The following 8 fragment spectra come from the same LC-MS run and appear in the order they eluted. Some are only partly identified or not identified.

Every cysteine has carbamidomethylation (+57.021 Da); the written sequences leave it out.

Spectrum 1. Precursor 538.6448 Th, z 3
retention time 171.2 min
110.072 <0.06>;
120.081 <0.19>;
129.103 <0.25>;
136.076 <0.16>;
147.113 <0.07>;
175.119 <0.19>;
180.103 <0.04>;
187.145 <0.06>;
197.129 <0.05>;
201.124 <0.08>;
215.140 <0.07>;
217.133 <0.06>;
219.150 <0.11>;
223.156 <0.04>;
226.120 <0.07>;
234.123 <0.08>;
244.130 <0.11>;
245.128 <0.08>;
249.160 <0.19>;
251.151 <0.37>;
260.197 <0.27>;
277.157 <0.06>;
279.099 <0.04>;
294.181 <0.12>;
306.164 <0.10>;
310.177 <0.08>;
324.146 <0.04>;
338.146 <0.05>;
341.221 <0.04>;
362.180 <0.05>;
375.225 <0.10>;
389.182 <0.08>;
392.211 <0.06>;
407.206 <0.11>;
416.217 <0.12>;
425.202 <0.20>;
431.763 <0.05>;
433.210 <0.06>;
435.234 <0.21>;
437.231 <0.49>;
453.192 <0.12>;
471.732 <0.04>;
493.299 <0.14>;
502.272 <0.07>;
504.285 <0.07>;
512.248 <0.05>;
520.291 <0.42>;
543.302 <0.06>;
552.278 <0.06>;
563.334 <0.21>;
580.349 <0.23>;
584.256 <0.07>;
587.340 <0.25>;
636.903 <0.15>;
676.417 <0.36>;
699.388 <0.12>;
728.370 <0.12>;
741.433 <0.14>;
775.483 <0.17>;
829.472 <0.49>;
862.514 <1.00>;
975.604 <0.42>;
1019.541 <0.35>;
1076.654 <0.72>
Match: LYIM(+15.99)TLSVLKPYR with an M+1 precursor
Match confidence: confident
Elemental formula: C76H125N17O19S
Calculated monoisotopic mass: 1611.9058 Da
Organism: Toxoplasma gondii
Measured neutral mass: 1612.913 Da (M+1 peak)
Order not shown by the fragments: L1-Y2, I3-M4, P11-Y12
Matched peaks:
136.076	imm(Y)
175.119	y1
249.160	a2
277.157	b2
431.763	y7 2+
435.234	y3
563.334	y4
676.417	y5
775.483	y6
862.514	y7
975.604	y8
1076.654	y9

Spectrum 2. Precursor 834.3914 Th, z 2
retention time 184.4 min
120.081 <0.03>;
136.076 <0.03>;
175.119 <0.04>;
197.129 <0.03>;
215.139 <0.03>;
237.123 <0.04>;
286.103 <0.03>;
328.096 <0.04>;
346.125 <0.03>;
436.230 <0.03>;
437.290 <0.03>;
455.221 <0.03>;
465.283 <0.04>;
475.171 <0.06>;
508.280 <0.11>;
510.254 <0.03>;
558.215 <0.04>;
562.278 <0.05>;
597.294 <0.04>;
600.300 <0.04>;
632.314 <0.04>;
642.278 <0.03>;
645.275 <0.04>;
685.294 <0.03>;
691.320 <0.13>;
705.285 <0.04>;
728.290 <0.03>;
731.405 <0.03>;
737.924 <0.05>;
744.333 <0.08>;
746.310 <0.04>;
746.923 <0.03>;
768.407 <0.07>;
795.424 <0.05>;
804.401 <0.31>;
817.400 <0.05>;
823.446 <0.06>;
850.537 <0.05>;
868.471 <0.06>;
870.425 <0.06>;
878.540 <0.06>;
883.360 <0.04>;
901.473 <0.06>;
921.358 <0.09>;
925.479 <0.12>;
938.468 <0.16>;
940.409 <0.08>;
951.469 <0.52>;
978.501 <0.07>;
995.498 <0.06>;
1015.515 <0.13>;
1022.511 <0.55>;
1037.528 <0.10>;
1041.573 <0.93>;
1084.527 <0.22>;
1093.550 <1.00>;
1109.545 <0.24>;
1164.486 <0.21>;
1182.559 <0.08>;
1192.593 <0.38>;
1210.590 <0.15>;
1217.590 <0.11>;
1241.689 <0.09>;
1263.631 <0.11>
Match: TDEEVAAFLEANAMR with an M+1 precursor
Match confidence: confident
Elemental formula: C70H111N19O26S
Calculated monoisotopic mass: 1665.7668 Da
Measured neutral mass: 1666.768 Da (M+1 peak)
Order not shown by the fragments: T1-E3, A11-M14
Matched peaks:
120.081	imm(F)
175.119	y1
346.125	b3
475.171	b4
562.278	y5
645.275	b6
691.320	y6
804.401	y7
951.469	y8
1022.511	y9
1093.550	y10

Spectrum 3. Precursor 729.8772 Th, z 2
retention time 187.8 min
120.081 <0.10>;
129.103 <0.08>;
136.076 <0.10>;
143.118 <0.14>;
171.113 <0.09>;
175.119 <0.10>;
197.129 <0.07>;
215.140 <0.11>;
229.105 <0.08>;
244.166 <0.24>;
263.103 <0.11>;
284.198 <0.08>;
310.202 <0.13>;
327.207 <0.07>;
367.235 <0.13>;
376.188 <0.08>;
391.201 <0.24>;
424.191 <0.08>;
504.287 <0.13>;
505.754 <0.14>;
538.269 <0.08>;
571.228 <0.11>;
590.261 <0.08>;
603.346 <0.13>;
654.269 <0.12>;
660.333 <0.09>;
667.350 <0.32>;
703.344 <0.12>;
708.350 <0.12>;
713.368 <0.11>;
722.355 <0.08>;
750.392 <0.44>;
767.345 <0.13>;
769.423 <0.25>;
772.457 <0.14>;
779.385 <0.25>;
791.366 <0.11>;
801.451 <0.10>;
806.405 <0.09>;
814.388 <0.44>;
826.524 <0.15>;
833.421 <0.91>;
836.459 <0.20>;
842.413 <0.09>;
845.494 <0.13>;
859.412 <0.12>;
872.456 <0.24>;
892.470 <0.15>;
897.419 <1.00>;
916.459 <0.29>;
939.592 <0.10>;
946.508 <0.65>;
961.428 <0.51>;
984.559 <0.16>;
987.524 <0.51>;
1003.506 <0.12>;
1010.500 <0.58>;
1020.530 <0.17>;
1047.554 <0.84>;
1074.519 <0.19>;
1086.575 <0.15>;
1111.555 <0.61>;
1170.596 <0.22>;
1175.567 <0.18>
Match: GILTLMM(+31.99)YLM(+15.99)PK
Match confidence: tentative
Also possible: GILTLM(+31.99)MYLM(+15.99)PK (tentative)
Positional isomers that this scan does not fully resolve.
Measured neutral mass: 1457.740 Da
Matched peaks, taking the likeliest candidate:
129.103	y1-H2O
136.076	imm(Y)
143.118	a2
171.113	b2
244.166	y2
284.198	b3
367.235	b4-H2O
391.201	y3
504.287	y4
667.350	y5
897.419	y7-CH4SO
961.428	y7
1074.519	y8
1111.555	y9-CH4SO
1175.567	y9

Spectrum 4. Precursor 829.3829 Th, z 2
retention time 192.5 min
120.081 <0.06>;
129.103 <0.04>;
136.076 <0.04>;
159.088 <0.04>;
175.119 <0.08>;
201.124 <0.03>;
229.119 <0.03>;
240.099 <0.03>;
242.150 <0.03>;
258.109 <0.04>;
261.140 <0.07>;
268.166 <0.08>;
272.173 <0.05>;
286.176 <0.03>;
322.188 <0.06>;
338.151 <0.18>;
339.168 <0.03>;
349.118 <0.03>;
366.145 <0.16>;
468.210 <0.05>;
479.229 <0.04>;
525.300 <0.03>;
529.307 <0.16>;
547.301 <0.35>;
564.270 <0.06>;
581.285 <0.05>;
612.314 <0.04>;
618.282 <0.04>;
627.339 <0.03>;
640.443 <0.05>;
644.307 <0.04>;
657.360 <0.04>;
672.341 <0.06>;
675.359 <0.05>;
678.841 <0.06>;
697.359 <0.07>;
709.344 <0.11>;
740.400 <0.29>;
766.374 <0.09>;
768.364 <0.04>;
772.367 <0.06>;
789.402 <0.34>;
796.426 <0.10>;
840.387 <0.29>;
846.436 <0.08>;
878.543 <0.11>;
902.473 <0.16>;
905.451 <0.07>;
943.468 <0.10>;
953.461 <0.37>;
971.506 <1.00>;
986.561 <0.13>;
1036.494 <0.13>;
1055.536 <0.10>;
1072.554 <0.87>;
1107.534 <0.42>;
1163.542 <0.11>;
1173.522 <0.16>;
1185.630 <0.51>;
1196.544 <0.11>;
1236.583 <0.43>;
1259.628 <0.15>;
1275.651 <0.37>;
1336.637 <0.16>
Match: EQVEAM(+15.99)LMQQMFR with an M+1 precursor
Match confidence: fairly confident
Elemental formula: C69H113N19O22S3
Calculated monoisotopic mass: 1655.7470 Da
Measured neutral mass: 1656.751 Da (M+1 peak)
Order not shown by the fragments: E1-Q2, V3-L7, Q10-M11
Matched peaks:
120.081	imm(F)
175.119	y1
240.099	b2-H2O
258.109	b2
322.188	y2
339.168	b3-H2O
468.210	b4-H2O
581.285	y4
709.344	y5
840.387	y6
1236.583	y10-CH4SO

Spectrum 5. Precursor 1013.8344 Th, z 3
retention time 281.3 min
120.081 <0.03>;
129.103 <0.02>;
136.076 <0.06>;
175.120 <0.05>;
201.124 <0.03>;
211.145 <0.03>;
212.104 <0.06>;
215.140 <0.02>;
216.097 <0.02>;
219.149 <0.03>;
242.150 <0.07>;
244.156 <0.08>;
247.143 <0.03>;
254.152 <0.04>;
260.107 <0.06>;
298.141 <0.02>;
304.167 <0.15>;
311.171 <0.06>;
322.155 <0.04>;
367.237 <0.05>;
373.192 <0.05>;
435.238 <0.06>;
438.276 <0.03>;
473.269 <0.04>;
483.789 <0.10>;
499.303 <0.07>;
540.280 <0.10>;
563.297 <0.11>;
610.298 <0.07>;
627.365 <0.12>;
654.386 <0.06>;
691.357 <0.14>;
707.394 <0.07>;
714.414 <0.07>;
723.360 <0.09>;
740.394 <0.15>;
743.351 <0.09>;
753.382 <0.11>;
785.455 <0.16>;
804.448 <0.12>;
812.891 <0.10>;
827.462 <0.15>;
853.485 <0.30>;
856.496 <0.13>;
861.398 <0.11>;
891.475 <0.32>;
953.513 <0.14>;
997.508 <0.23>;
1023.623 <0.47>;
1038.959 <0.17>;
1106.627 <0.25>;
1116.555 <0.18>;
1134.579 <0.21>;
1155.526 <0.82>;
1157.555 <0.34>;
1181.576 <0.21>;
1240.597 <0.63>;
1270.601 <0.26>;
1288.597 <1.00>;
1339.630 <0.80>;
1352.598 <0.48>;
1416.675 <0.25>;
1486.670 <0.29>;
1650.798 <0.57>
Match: LQEQGIALLASLYASQGDCESLQQLM(+15.99)R with an M+1 precursor
Match confidence: tentative
Also possible: LQEQGIALLASLYASQ(+0.98)GDCESLQQLM(+15.99)R (doubtful)
A deamidated peptide is hard to tell from a heavier isotope of the unmodified one.
Organism: Toxoplasma gondii
Measured neutral mass: 3038.481 Da (M+1 peak)
Matched peaks, taking the likeliest candidate:
136.076	imm(Y)
175.120	y1
242.150	b2
322.155	y2
435.238	y3
499.303	y4-CH4SO
563.297	y4
691.357	y5
723.360	b7-NH3
740.394	b7
804.448	y6
853.485	b8
891.475	y7
1106.627	b11-H2O
1116.555	y9-CH4SO
1288.597	y11-CH4SO
1352.598	y11

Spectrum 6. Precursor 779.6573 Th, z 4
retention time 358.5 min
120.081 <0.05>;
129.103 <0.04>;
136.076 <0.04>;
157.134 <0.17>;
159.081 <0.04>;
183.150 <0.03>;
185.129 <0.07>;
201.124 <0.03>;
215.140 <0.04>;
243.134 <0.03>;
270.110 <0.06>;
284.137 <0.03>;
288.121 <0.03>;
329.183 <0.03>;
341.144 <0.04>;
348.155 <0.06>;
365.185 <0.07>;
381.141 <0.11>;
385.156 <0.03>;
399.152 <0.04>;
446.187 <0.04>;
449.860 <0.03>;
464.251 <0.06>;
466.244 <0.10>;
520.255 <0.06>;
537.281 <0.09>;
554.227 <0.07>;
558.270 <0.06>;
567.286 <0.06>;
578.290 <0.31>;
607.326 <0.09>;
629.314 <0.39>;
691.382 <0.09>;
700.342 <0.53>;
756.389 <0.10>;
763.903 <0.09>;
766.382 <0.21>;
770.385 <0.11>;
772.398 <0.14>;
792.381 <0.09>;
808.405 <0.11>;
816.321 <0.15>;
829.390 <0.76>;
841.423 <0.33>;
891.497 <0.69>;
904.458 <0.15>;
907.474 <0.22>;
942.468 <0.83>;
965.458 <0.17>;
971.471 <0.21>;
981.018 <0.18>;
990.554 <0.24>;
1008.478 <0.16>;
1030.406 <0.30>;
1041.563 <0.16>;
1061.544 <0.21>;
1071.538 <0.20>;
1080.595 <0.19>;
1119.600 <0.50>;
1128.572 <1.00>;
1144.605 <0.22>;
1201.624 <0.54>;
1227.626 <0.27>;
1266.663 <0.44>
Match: ALEGTELNGASLHDLAEKFEVISLNVW(+31.99)K
Match confidence: tentative
Measured neutral mass: 3114.600 Da
Matched peaks:
120.081	imm(F)
129.103	y1-H2O
157.134	a2
185.129	b2
270.110	internal-EGT-H2O
288.121	internal-EGT
329.183	internal-AEK
348.155	y2-NH3
365.185	y2
464.251	y3
578.290	y4
691.382	y5
891.497	y7
990.554	y8
1119.600	y9
1144.605	y20 2+
1201.624	y21 2+
1266.663	y10

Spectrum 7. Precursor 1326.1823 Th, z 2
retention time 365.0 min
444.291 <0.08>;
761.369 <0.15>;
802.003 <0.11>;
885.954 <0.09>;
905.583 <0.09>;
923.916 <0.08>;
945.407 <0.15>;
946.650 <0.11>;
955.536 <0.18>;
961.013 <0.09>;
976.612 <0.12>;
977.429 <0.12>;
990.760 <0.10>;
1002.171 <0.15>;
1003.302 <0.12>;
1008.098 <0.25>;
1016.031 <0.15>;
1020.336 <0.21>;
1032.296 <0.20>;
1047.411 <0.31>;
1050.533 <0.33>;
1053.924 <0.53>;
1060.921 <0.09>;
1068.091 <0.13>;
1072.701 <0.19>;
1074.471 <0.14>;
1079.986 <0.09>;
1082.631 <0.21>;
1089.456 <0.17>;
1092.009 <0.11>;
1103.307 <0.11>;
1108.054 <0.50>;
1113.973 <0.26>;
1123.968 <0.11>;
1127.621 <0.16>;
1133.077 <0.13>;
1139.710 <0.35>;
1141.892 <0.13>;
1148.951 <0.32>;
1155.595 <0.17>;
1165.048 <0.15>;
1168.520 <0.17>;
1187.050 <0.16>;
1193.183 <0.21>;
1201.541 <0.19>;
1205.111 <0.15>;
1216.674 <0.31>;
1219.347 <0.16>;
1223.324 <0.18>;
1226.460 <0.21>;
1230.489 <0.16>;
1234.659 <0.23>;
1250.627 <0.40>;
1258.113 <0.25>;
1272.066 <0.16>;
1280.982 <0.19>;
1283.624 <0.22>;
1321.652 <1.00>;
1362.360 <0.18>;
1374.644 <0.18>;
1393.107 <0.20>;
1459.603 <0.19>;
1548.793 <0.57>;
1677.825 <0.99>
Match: ILSSASSDIVENLAAECFLADVLGR with an M+1 precursor
Match confidence: fairly confident
Elemental formula: C114H188N30O40S
Calculated monoisotopic mass: 2649.3320 Da
Organism: Toxoplasma gondii
Measured neutral mass: 2650.350 Da (M+1 peak)
Order not shown by the fragments: I1-D8, I9-V10, N12-L13, A15-E16, C17-D21, V22-R25
Matched peaks:
444.291	y4
761.369	b8
1050.533	y9
1250.627	y11
1321.652	y12
1548.793	y14
1677.825	y15

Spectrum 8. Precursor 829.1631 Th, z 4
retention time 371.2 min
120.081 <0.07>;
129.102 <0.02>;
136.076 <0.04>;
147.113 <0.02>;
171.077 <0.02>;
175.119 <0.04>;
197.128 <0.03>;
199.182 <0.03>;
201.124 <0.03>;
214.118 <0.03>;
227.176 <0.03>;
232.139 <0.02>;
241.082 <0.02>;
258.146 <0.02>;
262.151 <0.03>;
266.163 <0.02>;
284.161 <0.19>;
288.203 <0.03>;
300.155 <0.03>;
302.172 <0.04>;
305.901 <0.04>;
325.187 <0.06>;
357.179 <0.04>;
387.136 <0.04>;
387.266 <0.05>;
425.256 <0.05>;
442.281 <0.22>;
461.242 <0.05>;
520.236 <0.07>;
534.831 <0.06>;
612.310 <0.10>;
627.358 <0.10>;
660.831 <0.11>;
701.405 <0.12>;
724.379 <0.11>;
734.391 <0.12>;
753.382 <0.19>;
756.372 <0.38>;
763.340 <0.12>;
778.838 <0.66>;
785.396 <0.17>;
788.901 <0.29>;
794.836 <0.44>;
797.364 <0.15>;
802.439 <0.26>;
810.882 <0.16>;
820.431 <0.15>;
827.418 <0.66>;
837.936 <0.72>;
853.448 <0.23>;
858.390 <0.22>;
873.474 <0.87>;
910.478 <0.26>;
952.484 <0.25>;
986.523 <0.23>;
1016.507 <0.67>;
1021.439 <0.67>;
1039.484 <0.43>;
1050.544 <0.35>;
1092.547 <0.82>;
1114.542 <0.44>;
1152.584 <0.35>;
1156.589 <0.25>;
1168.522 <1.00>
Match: GGVLLVSHDSHLLSCVVEEIFYMDEQAHK with an M+1 precursor
Match confidence: fairly confident
Elemental formula: C146H226N38O46S2
Calculated monoisotopic mass: 3311.5955 Da
Organism: Toxoplasma gondii
Measured neutral mass: 3312.623 Da (M+1 peak)
Order not shown by the fragments: G1-V3, L4-V16, V17-E19, I20-F21, Y22-D24, E25-H28
Matched peaks:
120.081	imm(F)
129.102	y1-H2O
136.076	imm(Y)
147.113	y1
214.118	b3
266.163	y2-H2O
612.310	y5
837.936	b16 2+
1016.507	b19 2+
1021.439	y8

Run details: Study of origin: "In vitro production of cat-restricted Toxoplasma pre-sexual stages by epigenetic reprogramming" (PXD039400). Species listed for the study: Homo sapiens and Toxoplasma gondii RH. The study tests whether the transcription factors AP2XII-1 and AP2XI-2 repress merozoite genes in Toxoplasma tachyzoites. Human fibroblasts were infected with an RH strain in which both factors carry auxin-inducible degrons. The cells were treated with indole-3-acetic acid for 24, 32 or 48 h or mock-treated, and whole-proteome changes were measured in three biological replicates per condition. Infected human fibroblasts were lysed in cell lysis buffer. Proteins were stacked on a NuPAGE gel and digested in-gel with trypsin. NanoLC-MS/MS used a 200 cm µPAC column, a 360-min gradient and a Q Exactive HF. Proteins were proteolysed with trypsin. These spectra were measured on Q Exactive HF.